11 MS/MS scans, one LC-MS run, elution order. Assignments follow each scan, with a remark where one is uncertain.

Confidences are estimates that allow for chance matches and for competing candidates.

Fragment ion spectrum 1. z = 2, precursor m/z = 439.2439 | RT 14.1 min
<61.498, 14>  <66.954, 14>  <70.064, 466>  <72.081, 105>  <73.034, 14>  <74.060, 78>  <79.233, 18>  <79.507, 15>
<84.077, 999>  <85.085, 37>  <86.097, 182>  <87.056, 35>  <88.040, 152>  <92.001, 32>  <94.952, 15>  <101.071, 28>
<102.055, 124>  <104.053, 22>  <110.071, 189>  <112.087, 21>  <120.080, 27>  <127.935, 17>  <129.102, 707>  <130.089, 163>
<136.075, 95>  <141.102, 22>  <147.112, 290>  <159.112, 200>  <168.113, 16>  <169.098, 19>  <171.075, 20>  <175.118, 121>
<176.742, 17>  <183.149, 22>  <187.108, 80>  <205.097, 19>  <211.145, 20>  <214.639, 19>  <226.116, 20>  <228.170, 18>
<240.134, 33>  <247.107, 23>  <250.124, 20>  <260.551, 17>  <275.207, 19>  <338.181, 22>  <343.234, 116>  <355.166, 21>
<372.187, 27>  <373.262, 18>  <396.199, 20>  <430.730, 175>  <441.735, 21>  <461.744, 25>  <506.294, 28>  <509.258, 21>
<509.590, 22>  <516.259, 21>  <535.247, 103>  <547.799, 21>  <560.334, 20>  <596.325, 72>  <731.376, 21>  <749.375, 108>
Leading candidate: KGADYPVK
Estimated confidence: 45%
Other contenders: another sequence or form [55%]
Peak assignments: 147.112 = y1 | 343.234 = y3 | 506.294 = y4 | 749.375 = y7 | 372.187 = b4 | 535.247 = b5 | 731.376 = b7 | 129.102 = y1-H2O | 228.170 = y2-H2O | 168.113 = b2-H2O | 169.098 = b2-NH3 | 240.134 = b3-NH3 | 355.166 = b4-NH3 | 430.730 = precursor-NH3^2 | 70.064 = immonium P | 72.081 = immonium V | 88.040 = immonium D | 136.075 = immonium Y

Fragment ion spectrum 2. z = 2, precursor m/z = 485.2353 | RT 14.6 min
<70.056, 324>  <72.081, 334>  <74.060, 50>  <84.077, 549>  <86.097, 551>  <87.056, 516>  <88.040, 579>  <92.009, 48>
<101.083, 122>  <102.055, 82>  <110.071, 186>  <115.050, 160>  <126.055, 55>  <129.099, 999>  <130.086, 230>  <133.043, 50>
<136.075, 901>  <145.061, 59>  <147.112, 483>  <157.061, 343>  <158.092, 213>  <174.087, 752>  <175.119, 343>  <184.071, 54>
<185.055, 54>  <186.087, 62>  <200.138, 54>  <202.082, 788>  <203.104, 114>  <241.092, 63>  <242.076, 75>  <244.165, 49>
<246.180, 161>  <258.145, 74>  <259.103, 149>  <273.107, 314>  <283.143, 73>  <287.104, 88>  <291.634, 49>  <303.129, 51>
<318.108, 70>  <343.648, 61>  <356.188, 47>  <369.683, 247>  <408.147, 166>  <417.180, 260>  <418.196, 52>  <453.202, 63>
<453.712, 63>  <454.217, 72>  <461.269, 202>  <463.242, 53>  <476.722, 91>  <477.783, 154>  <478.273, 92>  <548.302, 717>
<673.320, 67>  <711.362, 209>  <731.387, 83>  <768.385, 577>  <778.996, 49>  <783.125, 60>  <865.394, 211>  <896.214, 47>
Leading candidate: no peptide assigned

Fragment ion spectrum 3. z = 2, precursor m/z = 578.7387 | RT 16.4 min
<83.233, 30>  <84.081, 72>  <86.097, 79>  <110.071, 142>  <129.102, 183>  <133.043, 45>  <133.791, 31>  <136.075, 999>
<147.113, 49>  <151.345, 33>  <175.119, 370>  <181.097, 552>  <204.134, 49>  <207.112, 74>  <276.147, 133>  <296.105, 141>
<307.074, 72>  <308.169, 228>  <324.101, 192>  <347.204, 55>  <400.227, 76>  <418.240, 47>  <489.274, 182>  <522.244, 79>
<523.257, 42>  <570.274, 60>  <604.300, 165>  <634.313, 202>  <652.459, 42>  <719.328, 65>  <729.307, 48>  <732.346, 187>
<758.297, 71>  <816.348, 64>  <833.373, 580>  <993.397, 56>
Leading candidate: YC[Carbamidomethyl]PEDM[Oxidation]PTK
Estimated confidence: 40%
Other contenders: another sequence or form [60%]
Peak assignments: 147.113 = y1 | 833.373 = y7 | 993.397 = y8 | 324.101 = b2 | 129.102 = y1-H2O | 816.348 = y7-NH3 | 296.105 = a2 | 84.081 = immonium K-NH3 | 133.043 = immonium C(cam) | 136.075 = immonium Y

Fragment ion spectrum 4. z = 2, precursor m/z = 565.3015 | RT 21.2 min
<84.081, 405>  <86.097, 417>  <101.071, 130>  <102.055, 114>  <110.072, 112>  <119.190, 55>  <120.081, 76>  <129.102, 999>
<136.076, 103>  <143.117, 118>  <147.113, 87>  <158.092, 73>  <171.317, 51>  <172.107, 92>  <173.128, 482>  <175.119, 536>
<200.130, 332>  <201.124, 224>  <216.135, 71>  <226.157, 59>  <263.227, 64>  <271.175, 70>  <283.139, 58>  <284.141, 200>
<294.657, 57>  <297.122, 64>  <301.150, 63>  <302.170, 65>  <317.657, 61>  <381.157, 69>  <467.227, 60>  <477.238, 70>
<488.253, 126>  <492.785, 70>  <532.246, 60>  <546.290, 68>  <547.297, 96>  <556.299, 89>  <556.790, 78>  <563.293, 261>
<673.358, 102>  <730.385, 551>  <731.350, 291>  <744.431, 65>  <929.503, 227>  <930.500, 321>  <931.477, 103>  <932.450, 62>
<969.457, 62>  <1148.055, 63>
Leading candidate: no peptide assigned

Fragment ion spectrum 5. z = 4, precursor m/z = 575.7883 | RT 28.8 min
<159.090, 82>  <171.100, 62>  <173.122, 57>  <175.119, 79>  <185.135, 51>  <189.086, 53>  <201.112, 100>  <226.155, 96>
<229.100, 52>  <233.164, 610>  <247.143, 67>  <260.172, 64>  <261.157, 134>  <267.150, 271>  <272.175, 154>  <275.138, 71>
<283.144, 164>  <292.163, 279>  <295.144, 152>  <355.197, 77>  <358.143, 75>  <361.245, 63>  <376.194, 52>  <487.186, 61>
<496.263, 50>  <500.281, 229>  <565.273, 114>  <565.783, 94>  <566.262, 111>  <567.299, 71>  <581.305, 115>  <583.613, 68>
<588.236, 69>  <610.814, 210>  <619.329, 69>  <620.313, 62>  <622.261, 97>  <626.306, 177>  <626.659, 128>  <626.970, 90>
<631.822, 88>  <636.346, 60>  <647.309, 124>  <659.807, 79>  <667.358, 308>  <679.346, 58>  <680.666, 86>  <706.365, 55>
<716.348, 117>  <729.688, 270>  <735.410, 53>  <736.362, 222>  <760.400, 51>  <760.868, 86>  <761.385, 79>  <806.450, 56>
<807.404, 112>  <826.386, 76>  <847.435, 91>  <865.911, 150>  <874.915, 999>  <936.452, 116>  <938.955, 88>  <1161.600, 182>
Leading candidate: no reliable match

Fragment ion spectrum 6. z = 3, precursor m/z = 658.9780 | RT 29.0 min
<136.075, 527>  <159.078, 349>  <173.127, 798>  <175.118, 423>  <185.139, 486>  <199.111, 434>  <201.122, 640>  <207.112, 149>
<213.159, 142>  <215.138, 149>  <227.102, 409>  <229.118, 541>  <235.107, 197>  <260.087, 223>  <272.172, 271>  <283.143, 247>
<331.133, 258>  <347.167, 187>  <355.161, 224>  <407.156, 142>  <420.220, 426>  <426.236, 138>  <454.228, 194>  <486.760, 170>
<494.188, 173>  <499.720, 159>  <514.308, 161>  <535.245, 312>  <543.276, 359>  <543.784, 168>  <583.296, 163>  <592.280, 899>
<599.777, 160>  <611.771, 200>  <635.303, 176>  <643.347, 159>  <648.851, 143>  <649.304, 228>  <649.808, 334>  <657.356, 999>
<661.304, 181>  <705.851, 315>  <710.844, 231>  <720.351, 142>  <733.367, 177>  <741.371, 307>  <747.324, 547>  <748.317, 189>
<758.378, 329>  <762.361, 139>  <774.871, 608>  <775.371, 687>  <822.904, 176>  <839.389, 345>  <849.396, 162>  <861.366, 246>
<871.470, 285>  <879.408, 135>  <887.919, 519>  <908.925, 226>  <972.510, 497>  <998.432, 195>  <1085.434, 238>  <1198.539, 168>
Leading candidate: no reliable match

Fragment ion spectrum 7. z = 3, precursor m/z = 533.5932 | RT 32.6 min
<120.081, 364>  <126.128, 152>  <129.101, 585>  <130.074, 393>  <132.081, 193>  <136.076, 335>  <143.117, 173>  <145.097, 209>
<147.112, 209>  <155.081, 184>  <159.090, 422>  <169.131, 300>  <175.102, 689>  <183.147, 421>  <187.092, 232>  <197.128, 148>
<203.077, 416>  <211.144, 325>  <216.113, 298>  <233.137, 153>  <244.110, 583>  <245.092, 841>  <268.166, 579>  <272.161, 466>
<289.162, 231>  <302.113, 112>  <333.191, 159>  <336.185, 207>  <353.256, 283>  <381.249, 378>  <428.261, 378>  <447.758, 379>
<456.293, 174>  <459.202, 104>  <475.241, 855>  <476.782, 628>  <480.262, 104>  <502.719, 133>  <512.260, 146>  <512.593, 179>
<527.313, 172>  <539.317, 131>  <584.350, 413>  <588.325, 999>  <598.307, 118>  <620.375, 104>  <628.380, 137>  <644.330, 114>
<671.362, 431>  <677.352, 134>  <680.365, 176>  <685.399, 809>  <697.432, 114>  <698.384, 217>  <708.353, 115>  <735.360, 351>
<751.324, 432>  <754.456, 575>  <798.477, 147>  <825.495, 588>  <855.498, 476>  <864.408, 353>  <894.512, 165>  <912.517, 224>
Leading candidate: not identified

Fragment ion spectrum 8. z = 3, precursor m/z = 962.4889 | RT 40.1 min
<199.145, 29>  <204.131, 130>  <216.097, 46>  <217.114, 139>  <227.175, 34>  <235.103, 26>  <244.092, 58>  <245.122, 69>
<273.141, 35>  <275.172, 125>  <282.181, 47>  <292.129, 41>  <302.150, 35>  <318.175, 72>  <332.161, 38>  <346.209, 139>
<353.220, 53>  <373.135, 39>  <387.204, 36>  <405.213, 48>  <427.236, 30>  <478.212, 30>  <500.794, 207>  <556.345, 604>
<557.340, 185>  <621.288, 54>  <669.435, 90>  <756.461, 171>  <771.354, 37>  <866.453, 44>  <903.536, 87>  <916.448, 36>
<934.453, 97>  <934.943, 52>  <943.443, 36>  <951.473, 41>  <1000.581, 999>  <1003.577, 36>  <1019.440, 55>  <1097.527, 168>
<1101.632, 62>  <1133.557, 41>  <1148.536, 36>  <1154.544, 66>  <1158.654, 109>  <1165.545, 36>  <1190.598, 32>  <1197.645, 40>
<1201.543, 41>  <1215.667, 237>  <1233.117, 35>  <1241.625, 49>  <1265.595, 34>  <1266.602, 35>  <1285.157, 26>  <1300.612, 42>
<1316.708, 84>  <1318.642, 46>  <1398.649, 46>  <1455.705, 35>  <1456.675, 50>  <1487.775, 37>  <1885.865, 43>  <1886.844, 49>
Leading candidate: no confident match

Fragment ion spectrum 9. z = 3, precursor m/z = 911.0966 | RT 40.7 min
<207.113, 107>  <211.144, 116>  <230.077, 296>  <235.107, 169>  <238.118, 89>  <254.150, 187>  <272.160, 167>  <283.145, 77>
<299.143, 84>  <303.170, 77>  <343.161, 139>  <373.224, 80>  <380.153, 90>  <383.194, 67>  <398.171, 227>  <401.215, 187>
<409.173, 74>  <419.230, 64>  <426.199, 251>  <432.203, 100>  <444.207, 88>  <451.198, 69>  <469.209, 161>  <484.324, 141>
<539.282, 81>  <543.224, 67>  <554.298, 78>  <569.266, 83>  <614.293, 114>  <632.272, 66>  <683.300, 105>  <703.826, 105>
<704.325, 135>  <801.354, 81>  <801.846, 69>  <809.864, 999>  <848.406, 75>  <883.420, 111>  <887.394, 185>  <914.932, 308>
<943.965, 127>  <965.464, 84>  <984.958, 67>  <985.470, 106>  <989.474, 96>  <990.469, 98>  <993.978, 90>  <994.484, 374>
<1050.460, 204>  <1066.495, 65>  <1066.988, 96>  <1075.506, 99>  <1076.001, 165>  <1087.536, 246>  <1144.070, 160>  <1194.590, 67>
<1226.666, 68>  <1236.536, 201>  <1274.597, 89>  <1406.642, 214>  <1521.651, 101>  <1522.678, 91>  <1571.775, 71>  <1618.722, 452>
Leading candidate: not identified

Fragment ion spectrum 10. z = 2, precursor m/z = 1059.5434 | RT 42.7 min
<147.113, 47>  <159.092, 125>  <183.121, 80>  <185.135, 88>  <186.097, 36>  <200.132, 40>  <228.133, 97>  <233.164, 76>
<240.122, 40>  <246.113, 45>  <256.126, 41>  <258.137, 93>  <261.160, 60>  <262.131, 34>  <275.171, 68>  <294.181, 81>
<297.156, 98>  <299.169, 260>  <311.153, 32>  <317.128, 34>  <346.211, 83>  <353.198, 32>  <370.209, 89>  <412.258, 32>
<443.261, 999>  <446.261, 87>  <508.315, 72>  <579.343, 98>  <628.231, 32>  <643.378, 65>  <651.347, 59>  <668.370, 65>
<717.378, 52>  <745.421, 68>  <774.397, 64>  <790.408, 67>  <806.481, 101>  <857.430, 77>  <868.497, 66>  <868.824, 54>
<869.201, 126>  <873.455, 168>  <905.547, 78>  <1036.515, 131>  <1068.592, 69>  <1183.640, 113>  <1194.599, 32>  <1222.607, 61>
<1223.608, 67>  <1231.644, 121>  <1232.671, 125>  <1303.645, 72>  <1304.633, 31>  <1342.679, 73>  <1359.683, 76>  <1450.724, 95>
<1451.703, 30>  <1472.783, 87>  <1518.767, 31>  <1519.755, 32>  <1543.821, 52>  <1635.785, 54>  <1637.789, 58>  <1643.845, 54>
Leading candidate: unidentified

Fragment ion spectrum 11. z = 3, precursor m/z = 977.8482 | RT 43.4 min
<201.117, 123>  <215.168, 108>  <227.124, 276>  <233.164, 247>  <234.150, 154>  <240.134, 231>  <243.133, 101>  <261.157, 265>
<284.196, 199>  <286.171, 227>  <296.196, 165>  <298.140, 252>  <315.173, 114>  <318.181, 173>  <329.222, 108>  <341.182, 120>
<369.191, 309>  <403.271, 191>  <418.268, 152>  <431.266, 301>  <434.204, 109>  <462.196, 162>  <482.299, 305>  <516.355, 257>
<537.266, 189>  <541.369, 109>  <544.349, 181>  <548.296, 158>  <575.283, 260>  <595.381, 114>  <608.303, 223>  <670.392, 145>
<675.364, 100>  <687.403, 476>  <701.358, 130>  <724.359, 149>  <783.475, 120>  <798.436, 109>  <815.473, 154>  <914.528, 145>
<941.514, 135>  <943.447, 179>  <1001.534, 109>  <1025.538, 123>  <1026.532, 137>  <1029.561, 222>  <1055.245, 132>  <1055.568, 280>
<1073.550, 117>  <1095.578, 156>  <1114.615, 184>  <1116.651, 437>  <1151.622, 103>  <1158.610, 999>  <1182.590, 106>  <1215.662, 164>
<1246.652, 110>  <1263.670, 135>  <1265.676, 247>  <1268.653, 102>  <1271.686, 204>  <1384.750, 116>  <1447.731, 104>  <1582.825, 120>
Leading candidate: no confident match

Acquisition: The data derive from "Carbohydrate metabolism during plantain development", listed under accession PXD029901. The specimen is from Musa AAB Group. Fruit pulp proteomes of two plantain banana cultivars were followed from bunch emergence to maturity to study starch and sugar synthesis and breakdown. Five plants per cultivar were sampled repeatedly, one fruit per plant, at successive weeks after bunch emergence (6 to 12 weeks analysed by proteomics), combined with metabolite quantification and flux modelling. Sample details: material: fruit pulp; extract: phenol extraction, ammonium acetate precipitation, tryptic digest. Protease for the digest: trypsin. Mass spectrometer: Q Exactive.